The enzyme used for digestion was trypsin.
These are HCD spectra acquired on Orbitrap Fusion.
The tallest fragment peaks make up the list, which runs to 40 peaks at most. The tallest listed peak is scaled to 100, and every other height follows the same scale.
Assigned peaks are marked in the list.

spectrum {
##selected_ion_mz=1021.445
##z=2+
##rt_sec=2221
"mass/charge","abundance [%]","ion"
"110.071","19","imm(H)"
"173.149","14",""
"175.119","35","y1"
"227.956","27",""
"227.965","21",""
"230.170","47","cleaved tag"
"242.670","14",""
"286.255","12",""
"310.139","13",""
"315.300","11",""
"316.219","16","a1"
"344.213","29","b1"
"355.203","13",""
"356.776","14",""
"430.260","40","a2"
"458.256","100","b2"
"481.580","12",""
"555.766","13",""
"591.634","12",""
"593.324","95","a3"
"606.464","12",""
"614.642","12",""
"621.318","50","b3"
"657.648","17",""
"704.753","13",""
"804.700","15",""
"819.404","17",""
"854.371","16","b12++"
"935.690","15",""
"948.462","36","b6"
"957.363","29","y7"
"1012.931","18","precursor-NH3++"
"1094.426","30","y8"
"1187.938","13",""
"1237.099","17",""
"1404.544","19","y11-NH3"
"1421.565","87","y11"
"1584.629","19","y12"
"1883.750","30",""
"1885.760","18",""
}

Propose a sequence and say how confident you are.
(+229.16)-NNYPTEHAC(+57.02)NYNC(+57.02)R
Certainty: near certain, 99%

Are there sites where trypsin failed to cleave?
Count: 0.

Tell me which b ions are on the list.
b1, b2, b3, b6 and b12.